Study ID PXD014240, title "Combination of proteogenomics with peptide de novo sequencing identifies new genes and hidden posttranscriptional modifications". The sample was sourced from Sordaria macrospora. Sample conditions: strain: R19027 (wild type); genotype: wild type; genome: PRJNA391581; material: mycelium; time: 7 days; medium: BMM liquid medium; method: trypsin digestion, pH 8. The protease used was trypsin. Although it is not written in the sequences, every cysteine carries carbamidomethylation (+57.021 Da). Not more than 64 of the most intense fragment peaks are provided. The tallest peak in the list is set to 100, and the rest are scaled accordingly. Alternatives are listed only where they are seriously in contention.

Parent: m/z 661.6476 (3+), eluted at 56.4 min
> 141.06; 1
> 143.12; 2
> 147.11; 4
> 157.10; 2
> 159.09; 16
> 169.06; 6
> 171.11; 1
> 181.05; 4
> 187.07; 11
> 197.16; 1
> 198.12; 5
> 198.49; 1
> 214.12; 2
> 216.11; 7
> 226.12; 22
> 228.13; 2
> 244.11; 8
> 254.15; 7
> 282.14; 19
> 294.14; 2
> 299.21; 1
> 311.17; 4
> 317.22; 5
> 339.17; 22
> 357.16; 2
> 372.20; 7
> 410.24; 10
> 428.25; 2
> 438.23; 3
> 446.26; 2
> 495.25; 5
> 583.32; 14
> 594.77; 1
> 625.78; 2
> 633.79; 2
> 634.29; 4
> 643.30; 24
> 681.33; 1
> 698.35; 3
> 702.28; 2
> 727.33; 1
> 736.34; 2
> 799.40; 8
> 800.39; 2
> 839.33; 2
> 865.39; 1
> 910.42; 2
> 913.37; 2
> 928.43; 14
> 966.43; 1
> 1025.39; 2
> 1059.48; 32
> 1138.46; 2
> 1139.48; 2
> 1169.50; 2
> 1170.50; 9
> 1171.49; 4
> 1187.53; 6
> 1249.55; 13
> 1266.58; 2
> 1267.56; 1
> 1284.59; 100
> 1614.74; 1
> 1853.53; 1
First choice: EGLGVGWPQMETDHEGLK, 99%
PTMs: none | Chemical formula: C86H131N23O29S | Monoisotopic mass: 1981.9204 Da | Precursor mass error: +0.3 ppm | Matched intensity: 77% | Protein match: Adenosine 5'-monophosphoramidase HNT1 (SMACR_05912, A0A8S9A0D2) | Position in protein: 122-139 | Taxon: Sordaria macrospora | Neutral mass: 1981.921 Da
What each peak is: 143.12 int. GL-CO, 147.11 y1, 157.10 int. GV, 159.09 Imm-W, 169.06 b2-H2O, 171.11 int. GL, 187.07 b2, 198.12 int. PQ-CO, 214.12 int. GVG, 216.11 int. GW-CO, 226.12 int. PQ, 228.13 int. GLG, 244.11 int. GW, 282.14 b3-H2O, 299.21 y3-H2O, 317.22 y3, 339.17 b4-H2O, 428.25 y4-H2O, 438.23 b5-H2O, 446.26 y4, 495.25 b6-H2O, 583.32 y5, 633.79 y11-H2O++, 634.29 y11-NH3++, 681.33 b7-H2O, 698.35 y6, 702.28 int. PQMETD, 727.33 y12-NH3++, 799.40 y7, 910.42 y8-H2O, 928.43 y8, 1059.48 y9, 1170.50 y10-NH3, 1187.53 y10, 1266.58 y11-H2O, 1267.56 b12-H2O, 1284.59 y11